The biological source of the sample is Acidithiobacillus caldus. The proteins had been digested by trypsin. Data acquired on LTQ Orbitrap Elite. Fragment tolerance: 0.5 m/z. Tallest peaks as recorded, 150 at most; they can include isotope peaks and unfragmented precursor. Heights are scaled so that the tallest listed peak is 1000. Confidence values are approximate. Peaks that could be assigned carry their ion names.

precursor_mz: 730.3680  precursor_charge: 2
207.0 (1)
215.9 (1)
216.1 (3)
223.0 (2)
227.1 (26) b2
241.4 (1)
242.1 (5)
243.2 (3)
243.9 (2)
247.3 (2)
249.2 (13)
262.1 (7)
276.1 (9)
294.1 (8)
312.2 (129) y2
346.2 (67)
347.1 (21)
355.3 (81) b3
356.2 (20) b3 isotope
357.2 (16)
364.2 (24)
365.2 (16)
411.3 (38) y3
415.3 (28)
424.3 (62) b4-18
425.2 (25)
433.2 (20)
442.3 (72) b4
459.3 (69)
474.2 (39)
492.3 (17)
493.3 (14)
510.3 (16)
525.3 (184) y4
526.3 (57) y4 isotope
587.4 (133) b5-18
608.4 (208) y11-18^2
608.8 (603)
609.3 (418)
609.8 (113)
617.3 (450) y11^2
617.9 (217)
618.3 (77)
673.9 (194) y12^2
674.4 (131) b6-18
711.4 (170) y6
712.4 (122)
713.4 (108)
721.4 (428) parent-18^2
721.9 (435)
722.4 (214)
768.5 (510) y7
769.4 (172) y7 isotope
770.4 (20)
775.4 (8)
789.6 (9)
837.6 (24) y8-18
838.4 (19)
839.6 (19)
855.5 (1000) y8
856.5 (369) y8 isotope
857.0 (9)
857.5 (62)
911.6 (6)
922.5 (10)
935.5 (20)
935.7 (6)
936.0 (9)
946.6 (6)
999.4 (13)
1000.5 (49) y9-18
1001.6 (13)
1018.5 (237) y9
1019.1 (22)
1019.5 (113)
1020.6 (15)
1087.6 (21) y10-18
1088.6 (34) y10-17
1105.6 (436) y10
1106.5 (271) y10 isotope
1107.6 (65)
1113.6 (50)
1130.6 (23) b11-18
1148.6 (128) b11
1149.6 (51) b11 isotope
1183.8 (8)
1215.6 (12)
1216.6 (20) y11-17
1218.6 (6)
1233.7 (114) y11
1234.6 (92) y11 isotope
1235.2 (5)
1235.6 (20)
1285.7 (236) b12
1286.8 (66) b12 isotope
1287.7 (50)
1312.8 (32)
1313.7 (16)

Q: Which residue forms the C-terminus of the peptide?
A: Arginine, written R.

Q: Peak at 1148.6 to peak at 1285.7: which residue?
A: The separation is 137.1, consistent with histidine (H) at residue mass 137.1.

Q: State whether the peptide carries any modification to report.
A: No, none to report.

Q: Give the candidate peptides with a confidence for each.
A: IIQSYSGGENVHR (0.99)

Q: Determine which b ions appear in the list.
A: b2, b3, b4, b11 and b12.

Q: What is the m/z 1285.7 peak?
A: m/z 1285.7 is due to b12, that is, the first 12 residues (IIQSYSGGENVH), charge 1+.

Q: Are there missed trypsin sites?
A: It has none.

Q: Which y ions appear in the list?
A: y2, y3, y4, y6, y7, y8, y9, y10, y11 and y12.